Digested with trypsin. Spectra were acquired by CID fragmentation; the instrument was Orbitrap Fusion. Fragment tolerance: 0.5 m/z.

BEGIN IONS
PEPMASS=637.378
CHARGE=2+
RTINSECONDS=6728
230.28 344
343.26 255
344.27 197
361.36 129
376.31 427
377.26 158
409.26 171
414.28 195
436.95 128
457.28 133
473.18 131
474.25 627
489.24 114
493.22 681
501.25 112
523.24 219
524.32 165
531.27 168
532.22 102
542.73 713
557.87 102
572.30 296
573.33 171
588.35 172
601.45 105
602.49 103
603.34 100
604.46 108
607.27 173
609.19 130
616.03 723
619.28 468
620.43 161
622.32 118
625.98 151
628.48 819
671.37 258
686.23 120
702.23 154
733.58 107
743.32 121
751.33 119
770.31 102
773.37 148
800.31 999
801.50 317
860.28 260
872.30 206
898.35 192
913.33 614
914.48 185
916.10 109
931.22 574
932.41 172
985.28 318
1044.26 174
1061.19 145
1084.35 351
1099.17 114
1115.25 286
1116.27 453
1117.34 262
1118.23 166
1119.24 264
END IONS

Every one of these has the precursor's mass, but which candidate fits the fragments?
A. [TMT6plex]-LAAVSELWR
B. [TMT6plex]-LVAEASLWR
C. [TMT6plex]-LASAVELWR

C
b and y ions matched in the spectrum: 11 for A, 7 for B and 15 for C.

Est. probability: 0.99
Ion assignments: b1 (343.26); b2 (414.28); a3 (473.18); y3 (474.25); b3 (501.25); b4 (572.30); parent-H2O^2 (628.48); b5 (671.37); y5 (702.23); y6 (773.37); b6 (800.31); b6 13C (801.50); y7 (860.28); b7 (913.33); b7 13C (914.48); y8 (931.22); y8 13C (932.41)